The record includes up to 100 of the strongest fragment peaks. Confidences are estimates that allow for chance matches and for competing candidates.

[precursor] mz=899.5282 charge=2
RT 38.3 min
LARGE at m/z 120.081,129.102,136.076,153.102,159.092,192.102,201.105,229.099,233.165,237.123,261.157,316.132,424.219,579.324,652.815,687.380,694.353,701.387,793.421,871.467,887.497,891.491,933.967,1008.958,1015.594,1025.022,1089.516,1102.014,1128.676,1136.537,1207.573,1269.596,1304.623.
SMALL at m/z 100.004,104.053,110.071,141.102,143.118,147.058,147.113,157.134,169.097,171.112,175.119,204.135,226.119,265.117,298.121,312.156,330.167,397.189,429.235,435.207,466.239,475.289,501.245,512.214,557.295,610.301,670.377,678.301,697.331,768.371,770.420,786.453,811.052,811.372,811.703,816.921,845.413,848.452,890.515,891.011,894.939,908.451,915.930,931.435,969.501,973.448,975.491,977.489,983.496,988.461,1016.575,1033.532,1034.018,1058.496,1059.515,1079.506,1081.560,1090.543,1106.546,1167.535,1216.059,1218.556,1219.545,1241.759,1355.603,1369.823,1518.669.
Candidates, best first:
1. DTLVQLLKTVPQSSIR: 0.90
Modifications: none; Formula: C79H140N22O25; Share of listed intensity explained: 14%; Bonds covered: 9 of 15; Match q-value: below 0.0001; From protein: Thioredoxin domain-containing protein (Amuc_1484, B2UL33); Taxon: Akkermansia muciniphila; Observed mass: 1797.042 Da; Order not fixed by the main ion series: D1-L3, P11-I15
Peak identities:
* 175.119 = y1
* 312.156 = b3-H2O
* 330.167 = b3
* 429.235 = b4
* 557.295 = b5
* 670.377 = b6
* 687.380 = y6
* 786.453 = y7
* 887.497 = y8
* 890.515 = precursor-H2O++
* 891.011 = precursor-NH3++
* 1015.594 = y9
* 1128.676 = y10
* 1241.759 = y11
* 1369.823 = y12
Probably co-isolated: YTPMSVADALQYHETGYASWYGGK [z=3] - y1 147.113, y2 204.135, y3 261.157, b2 265.117, y4 424.219, y5 610.301, y6 697.331, y7 768.371, y8 931.435, y9 988.461, y12 1355.603, y13 1518.669

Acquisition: Organism: Akkermansia muciniphila ATCC BAA-835. Digested with trypsin. Acquisition: HCD on Orbitrap Exploris 480.